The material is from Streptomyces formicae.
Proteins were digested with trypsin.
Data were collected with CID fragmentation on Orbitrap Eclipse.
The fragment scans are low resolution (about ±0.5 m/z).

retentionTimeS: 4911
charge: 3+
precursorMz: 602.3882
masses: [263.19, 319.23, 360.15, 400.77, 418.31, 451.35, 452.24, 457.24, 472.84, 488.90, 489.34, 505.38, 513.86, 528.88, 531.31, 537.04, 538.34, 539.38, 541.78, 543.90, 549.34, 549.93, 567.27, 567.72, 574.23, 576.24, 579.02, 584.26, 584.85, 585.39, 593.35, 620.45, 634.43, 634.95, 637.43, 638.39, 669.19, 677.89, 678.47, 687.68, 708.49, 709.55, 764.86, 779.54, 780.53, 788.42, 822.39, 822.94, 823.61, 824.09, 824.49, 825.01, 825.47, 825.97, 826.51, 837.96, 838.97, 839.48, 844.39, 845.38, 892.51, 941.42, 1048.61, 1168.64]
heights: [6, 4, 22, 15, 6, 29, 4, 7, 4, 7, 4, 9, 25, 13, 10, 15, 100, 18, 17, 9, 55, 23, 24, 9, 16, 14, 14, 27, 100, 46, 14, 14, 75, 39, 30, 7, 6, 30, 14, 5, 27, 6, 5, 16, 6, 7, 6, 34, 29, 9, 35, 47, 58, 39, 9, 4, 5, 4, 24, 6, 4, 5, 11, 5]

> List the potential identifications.
(tmtpro)-RLPEILAAVSK(tmtpro)
ID confidence: 99%
Alternatives: none close

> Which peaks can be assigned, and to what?
y3++: 319.23
b4++: 400.77
y1: 451.35
y1 isotope: 452.24
b5++: 457.24
b6++: 513.86
y2: 538.34
y2 isotope: 539.38
b7++: 549.34
y8++: 567.72
b8++: 584.85
y3-NH3: 620.45
b9++: 634.43
y3: 637.43
y3 isotope: 638.39
b10++: 677.89
y4: 708.49
y4 isotope: 709.55
y5: 779.54
y5 isotope: 780.53
y6: 892.51
b8: 1168.64

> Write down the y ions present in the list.
y1, y2, y3, y4, y5, y6 and y8.

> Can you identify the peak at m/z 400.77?
The peak at m/z 400.77 belongs to b4++, i.e. the first 4 residues (RLPE), charge 2+.

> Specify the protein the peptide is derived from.
Putative integral membrane transport protein (KY5_3562, A0A291Q9V9), residues 521 to 531 (shared; other genes: 1).

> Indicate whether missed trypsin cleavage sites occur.
n = 1; after R1.